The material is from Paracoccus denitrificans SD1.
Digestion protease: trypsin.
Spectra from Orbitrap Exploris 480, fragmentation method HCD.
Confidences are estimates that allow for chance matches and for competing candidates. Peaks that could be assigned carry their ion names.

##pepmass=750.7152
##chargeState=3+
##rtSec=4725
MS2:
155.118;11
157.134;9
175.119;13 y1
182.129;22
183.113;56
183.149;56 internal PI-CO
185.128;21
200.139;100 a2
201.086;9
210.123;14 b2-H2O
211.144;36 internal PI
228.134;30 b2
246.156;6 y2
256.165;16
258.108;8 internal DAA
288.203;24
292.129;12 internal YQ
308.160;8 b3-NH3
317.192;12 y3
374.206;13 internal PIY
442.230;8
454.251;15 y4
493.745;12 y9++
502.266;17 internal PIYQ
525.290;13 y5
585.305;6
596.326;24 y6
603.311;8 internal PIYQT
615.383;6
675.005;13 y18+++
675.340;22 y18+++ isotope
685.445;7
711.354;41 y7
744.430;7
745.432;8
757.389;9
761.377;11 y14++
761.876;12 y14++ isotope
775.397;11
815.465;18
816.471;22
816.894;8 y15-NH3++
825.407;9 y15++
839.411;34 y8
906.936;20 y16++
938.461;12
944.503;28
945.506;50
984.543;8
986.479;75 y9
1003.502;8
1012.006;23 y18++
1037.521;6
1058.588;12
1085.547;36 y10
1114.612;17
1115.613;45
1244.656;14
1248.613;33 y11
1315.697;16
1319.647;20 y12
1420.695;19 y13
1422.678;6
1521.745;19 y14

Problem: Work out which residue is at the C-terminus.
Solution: Arginine (R).

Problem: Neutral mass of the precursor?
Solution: Neutral mass = 3 × (m/z − 1.00728) = 2249.124 Da.

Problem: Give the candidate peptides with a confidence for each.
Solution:
- QVPIYQTTAYVFQDAAHAAR, very strong, 99%
Likely interfering peptide: LAAEGIEAEVIDLR/2 at m/z 749.91, with b2 185.128, b3 256.165, y2 288.203, b5 442.230, y5 615.383, y6 744.430, y7 815.465, y8 944.503, y10 1114.612